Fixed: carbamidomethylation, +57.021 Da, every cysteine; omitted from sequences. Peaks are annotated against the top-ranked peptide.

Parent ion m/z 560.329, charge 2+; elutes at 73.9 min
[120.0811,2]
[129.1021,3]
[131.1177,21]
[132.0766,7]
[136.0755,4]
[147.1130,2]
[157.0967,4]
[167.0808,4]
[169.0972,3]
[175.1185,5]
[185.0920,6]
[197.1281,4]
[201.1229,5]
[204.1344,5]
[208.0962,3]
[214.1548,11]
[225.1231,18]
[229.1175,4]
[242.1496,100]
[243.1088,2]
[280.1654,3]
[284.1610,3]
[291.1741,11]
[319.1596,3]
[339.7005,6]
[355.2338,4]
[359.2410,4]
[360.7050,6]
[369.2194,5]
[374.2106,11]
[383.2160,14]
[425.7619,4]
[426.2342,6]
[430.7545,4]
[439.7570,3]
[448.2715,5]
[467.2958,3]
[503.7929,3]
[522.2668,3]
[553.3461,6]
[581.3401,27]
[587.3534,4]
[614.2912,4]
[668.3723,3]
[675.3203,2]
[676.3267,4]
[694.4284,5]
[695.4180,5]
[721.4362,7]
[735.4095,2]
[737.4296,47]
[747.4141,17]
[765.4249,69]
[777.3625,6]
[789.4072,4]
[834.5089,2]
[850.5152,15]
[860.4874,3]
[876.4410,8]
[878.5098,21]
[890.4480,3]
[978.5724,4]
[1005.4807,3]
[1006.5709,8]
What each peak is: no assignments
Likeliest peptide: unknown
Observed mass: 1118.643 Da

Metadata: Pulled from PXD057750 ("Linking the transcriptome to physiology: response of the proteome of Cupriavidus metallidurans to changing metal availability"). The sample under study is from Cupriavidus metallidurans CH34. Sample conditions: medium: Tris-buffered mineral salt medium with sodium gluconate. The digestion used trypsin. MS2 spectra: HCD, acquired on Orbitrap Exploris 480.